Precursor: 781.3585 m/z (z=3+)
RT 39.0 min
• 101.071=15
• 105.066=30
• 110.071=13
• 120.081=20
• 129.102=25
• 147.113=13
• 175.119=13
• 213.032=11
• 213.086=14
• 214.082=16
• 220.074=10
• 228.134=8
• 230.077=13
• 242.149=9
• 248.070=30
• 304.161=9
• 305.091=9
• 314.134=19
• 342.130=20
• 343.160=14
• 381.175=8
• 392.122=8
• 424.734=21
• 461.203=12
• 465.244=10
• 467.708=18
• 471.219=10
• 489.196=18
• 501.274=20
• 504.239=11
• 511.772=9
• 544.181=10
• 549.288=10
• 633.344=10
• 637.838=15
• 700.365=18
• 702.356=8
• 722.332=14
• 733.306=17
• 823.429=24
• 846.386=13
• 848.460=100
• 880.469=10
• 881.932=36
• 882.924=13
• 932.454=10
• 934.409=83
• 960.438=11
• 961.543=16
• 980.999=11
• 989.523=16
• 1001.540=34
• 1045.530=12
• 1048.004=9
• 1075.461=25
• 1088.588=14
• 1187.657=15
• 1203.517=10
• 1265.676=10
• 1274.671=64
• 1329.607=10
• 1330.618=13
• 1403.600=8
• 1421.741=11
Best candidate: SC(+57.02)GSSTPDEFPTDIPGTKGNFK
P(correct): 99%
Modified residues: carbamidomethylation on C2
Calculated monoisotopic mass: 2341.0532 Da
Error: +0.2 ppm
Matched intensity: 42%
Bonds covered: 11 of 21
Source protein: Eukaryotic translation initiation factor 2 subunit 3 (EIF2S3, P41091)
Location: 104-125
Species: Homo sapiens
Order taken from the database: S1-C2, P7-E9, P11-D13, P15-K18, G19-F21
Fragment annotation: 848.460 = y8, 1274.671 = y12, 881.932 = y16++, 248.070 = b2, 129.102 = y1-H2O, 424.734 = y8++, 342.130 = int. PDE, 120.081 = F immonium, 314.134 = int. TPD, 489.196 = int. PDEF, 961.543 = y9, 637.838 = y12++, 147.113 = y1, 461.203 = int. FPTD, 1421.741 = y13, 220.074 = a2, 932.454 = y17++, 465.244 = y4, 305.091 = b3, 1048.004 = y20++, 392.122 = b4

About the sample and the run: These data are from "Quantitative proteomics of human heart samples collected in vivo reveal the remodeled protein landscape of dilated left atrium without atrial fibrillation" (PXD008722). Species: Homo sapiens. The sample: material: right atrium biopsy; clinical group: mitral valve regurgitation; fraction: 8. Proteins were proteolysed with trypsin. Spectra were acquired by HCD fragmentation; the instrument was Q Exactive.